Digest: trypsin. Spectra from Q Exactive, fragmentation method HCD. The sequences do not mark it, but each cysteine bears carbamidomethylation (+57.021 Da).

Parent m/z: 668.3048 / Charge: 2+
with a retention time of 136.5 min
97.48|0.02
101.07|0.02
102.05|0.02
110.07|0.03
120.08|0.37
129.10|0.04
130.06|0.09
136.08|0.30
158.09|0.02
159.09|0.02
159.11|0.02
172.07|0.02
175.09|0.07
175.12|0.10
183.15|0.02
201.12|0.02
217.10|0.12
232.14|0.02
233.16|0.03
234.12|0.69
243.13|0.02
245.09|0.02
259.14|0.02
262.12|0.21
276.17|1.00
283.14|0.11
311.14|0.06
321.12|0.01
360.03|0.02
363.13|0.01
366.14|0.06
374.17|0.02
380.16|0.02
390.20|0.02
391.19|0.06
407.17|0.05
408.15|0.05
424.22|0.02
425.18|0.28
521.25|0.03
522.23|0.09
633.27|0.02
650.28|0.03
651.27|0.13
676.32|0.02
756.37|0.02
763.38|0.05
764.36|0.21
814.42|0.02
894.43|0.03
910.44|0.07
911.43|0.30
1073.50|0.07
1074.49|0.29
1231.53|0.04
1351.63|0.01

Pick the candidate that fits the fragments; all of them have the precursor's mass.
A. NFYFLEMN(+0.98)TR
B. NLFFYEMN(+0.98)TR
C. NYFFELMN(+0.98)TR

NFYFLEMN(+0.98)TR (A).

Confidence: 99%
Fragment ions: 175.12 is y1; 276.17 is y2; 391.19 is y3; 522.23 is y4; 651.27 is y5; 764.36 is y6; 911.43 is y7; 1074.49 is y8; 262.12 is b2; 425.18 is b3; 158.09 is y1-NH3; 259.14 is y2-NH3; 374.17 is y3-NH3; 633.27 is y5-H2O; 245.09 is b2-NH3; 407.17 is b3-H2O; 408.15 is b3-NH3; 234.12 is a2; 243.13 is internal LE; 283.14 is internal FY-CO; 311.14 is internal FY; 390.20 is internal FLE; 424.22 is internal YFL; 102.05 is Imm-E; 120.08 is Imm-F; 136.08 is Imm-Y